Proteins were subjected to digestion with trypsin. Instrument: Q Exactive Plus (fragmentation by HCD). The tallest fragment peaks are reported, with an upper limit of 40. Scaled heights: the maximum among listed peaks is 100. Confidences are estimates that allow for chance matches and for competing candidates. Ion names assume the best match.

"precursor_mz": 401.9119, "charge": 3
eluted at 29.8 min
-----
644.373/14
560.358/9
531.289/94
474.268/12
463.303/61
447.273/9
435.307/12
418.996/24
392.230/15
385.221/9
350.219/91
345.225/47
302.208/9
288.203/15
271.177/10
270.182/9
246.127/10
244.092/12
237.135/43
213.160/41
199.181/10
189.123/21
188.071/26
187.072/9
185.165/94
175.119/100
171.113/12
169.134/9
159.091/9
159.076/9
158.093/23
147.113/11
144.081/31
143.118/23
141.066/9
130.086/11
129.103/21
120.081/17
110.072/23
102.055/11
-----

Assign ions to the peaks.
175.119  y1+
531.289  y5+
350.219  b3+
463.303  b4+
345.225  y3+
237.135  b2+
158.093  y1-NH3+
110.072  imm(H)
143.118  int(LG-CO)
288.203  y2+
644.373  y6+
435.307  a4+
171.113  int(LG)
474.268  y4+
244.092  int(GEG)
102.055  imm(E)
271.177  y2-NH3+
560.358  b5+
159.076  int(GE-CO)
187.072  int(GE)

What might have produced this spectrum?
VHLLPLGEGLR, confident

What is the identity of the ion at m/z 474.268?
m/z 474.268 is y4+: the last 4 residues (EGLR), charge 1+.

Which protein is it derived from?
Helicase SNF2 (A1356_12780, A0A291II17, Methylomonas koyamae), residues 702 to 712; it is shared, with other genes numbering 1.

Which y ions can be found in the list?
y1, y2, y3, y4, y5 and y6.

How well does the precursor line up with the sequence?
The calculated value is m/z 401.9118, and the resulting error is +0.3 ppm.